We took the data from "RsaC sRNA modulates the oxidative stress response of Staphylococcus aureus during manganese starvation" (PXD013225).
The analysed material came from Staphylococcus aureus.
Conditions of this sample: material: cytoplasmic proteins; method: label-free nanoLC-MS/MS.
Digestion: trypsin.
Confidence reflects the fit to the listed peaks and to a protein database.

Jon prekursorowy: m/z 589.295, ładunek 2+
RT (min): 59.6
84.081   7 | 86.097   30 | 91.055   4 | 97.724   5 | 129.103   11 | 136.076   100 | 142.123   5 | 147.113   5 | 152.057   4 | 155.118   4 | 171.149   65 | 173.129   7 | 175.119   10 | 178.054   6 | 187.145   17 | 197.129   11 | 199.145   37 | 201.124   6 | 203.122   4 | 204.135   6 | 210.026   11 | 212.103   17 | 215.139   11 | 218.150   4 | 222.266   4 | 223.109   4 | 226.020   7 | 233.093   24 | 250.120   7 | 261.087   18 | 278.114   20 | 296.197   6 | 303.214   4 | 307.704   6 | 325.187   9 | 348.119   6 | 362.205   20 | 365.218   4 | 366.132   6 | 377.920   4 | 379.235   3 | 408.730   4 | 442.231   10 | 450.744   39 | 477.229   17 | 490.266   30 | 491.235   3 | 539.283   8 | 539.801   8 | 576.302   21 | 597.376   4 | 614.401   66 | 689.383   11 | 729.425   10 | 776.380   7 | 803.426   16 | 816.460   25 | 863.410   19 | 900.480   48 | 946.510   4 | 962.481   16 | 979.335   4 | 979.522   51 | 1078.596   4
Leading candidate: YNPNIVDGTGK 99%
Modifications: none
Elemental formula: C51H80N14O18
Intensity explained: 42%
Bonds covered: 8 of 10
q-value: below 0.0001
Measured neutral mass: 1176.575 Da
Order not fixed by the main ion series: Y1-N2, G8-T9
Peak identities: 136.076 Imm-Y, 900.480 y9, 450.744 y9++, 86.097 Imm-L/I, 576.302 y6, 278.114 b2, 362.205 y4, 261.087 b2-NH3, 477.229 y5, 803.426 y8, 689.383 y7, 129.103 y1-H2O, 442.231 y9-NH3++, 325.187 PNI internal, 539.283 PNIVD internal, 84.081 Imm-K-NH3, 250.120 a2, 204.135 y2, 147.113 y1
Probable co-eluting peptide: VVYSDPTLKR [z=2] - 175.119 y1, 199.145 b2, 303.214 y2, 614.401 y5, 729.425 y6, 816.460 y7, 979.522 y8, 1078.596 y9